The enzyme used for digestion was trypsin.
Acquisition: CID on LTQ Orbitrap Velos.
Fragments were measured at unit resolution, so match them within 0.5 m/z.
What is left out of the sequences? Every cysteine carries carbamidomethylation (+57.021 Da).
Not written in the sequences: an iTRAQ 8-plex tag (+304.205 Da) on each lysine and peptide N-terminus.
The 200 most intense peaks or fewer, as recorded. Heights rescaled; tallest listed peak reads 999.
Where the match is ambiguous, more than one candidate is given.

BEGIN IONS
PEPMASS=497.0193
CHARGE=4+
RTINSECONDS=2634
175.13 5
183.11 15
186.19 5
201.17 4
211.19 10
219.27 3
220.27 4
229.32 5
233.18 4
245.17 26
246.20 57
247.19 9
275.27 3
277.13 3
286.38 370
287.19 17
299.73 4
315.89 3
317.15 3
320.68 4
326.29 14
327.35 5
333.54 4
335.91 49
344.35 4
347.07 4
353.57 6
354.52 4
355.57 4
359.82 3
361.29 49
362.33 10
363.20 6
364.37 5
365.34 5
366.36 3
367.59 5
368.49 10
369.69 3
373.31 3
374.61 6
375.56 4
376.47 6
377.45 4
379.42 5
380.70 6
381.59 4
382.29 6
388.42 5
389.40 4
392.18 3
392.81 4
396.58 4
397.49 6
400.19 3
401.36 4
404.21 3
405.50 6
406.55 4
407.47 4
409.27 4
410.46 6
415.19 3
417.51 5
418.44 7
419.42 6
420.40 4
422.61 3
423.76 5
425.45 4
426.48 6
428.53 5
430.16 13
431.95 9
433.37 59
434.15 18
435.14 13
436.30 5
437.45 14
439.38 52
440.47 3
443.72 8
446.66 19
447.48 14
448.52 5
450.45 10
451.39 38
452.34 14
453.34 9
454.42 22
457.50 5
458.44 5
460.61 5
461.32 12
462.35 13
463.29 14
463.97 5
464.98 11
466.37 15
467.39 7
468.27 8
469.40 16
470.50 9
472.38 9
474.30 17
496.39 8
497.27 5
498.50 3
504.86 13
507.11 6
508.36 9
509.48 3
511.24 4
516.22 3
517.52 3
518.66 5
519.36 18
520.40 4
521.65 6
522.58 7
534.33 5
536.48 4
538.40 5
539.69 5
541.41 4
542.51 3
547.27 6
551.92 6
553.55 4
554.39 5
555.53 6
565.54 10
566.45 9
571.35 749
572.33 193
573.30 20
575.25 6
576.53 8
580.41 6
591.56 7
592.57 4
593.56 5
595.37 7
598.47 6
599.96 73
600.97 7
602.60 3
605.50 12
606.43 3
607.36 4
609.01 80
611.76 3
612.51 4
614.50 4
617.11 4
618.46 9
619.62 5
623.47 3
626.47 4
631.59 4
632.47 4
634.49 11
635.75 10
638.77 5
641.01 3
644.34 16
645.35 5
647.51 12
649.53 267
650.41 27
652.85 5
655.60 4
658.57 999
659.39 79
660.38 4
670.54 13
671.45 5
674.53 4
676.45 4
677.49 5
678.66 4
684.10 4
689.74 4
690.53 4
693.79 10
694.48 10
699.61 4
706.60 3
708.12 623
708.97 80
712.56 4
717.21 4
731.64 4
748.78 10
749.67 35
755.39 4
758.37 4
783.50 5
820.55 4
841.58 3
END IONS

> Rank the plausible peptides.
DVLASHDSSVVPLDAR (high)

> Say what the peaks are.
246.20 = y2; 286.38 = y5++; 335.91 = y6++; 361.29 = y3; 362.33 = y3 iso1; 571.35 = y5; 572.33 = y5 iso1; 599.96 = b9-H2O++; 609.01 = b9++; 649.53 = b10-H2O++; 658.57 = b10++; 708.12 = b11++

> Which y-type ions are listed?
y2, y3, y5 and y6.

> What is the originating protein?
Conserved oligomeric Golgi complex subunit 6 (Cog6, Q68FP9, Rattus norvegicus), residues 451 to 466.

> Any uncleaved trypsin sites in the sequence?
It has none.